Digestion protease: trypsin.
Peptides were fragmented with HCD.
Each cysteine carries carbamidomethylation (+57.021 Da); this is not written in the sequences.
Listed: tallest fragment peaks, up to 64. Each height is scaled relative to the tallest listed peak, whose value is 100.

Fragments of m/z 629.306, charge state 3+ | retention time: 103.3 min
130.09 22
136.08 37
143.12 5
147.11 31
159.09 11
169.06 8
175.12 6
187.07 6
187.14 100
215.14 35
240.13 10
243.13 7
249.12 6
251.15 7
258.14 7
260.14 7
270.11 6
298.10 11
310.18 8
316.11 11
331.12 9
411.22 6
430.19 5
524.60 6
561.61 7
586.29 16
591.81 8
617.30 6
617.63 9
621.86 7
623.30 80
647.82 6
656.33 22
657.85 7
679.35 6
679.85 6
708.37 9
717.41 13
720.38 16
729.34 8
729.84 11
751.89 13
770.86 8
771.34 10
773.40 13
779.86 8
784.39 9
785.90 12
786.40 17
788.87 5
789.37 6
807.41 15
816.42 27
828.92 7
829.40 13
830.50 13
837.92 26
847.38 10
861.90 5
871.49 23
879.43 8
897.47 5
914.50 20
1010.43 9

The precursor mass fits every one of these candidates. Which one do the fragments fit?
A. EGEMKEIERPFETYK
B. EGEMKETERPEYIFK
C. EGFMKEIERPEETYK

A. Matches (b and y ions) = 11 for A, 7 for B and 5 for C.

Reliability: 99%
Fragment matches: 130.09 [y1-NH3] | 136.08 [Y immonium] | 147.11 [y1] | 169.06 [b2-H2O] | 187.07 [b2] | 298.10 [b3-H2O] | 310.18 [y2] | 316.11 [b3] | 411.22 [y3] | 586.29 [y14+++] | 591.81 [y9++] | 623.30 [precursor-H2O+++] | 647.82 [y10-NH3++] | 656.33 [y10++] | 720.38 [y11++] | 729.34 [b12-H2O++] | 729.84 [b12-H2O++ 13C] | 779.86 [b13-H2O++] | 784.39 [y6] | 785.90 [y12++] | 786.40 [y12++ 13C] | 788.87 [b13++] | 789.37 [b13++ 13C] | 861.90 [b14-NH3++]